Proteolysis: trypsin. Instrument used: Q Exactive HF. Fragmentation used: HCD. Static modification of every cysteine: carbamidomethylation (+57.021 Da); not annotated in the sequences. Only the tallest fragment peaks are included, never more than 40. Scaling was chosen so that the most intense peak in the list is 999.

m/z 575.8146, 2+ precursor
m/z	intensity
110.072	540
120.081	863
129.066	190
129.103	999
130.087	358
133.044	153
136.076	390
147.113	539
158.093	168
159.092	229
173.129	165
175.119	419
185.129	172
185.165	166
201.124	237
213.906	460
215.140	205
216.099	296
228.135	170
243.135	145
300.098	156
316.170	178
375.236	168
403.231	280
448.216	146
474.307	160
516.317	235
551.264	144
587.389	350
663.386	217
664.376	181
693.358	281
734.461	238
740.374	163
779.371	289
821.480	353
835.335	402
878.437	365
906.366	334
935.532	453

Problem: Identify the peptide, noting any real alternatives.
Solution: TNNSFLVSLR (prob. 99%)

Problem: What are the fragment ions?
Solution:
ion	m/z
immonium F	120.081
y8	935.532
y1	175.119
y7	821.480
y5	587.389
b2	216.099
y6	734.461
y3	375.236
y1-NH3	158.093
y4	474.307

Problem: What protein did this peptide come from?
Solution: Uncharacterized protein isoform X1 (si:ch73-15n24.1, A0AB32TCK7), residues 218 to 227.